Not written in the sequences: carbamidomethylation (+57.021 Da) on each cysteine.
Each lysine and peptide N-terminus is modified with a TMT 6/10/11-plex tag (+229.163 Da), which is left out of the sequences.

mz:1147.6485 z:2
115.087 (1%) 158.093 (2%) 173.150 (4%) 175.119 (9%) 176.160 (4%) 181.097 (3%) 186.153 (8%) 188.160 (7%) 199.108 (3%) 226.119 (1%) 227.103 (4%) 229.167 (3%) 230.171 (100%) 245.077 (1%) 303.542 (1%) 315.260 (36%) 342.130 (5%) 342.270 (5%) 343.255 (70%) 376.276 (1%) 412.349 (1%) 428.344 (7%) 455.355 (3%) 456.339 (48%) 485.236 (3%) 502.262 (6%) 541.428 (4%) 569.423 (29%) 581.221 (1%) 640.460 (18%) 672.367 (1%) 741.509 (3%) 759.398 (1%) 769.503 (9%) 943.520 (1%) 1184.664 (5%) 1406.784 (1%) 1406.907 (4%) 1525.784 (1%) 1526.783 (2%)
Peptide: IILAEPEDAGLLASGIPTER (very high)
Modified residues: only the fixed ones; Calculated monoisotopic mass: 2293.2732 Da; Precursor mass error: +4.0 ppm; Explained intensity: 89%; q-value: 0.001
Identified fragments:
  158.093 y1-NH3
  175.119 y1
  181.097 internal PT-H2O
  199.108 internal PT
  227.103 internal EP
  230.171 intact tag
  245.077 internal ED
  315.260 a1
  342.130 internal PED
  343.255 b1
  428.344 a2
  456.339 b2
  485.236 y4-NH3
  502.262 y4
  541.428 a3
  569.423 b3
  640.460 b4
  672.367 y6
  741.509 a5
  759.398 y7
  769.503 b5
  943.520 y9
  1184.664 y12
  1525.784 y15
  1526.783 y15 M+1

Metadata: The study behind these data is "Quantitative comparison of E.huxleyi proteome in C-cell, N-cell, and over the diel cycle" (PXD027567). Taxonomy: Emiliania huxleyi. Proteins were proteolysed with trypsin. The fragmentation method was HCD, and the measurements were made on Q Exactive HF.